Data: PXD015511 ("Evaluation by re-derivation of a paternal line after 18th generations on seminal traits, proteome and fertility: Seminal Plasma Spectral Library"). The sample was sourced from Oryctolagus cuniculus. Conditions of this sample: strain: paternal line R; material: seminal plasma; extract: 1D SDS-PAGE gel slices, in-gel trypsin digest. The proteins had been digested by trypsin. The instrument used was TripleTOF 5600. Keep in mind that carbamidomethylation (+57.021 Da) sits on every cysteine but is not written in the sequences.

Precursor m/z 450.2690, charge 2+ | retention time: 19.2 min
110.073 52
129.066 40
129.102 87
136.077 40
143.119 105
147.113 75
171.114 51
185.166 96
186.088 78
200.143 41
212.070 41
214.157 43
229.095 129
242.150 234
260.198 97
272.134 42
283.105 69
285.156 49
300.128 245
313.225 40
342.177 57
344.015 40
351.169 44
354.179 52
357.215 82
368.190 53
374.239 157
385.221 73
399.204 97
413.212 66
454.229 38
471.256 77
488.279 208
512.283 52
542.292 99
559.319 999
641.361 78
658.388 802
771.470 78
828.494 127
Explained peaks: 147.113 -> y1, 260.198 -> y2, 374.239 -> y3, 488.279 -> y4, 559.319 -> y5, 658.388 -> y6, 771.470 -> y7, 828.494 -> y8, 129.066 -> b2, 242.150 -> b3, 129.102 -> y1-H2O, 357.215 -> y3-NH3, 471.256 -> y4-NH3, 542.292 -> y5-NH3, 641.361 -> y6-NH3, 214.157 -> a3, 143.119 -> internal-GL-CO, 171.114 -> internal-GL, 186.088 -> internal-AN, 229.095 -> internal-NN, 285.156 -> internal-VAN, 300.128 -> internal-ANN, 342.177 -> internal-NNL, 413.212 -> internal-ANNL
Plausible peptides:
  AGLVANNLK - 0.99
PTMs: none
Formula: C39H70N12O12
Mass error: -0.2 ppm
Share of listed intensity explained: 82%
Cleavages seen: 8 of 8
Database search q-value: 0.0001
Protein match: Galectin (LGALS1, G1TPZ1)
Location: 2-10
Organism: Oryctolagus cuniculus
Precursor neutral mass: 898.523 Da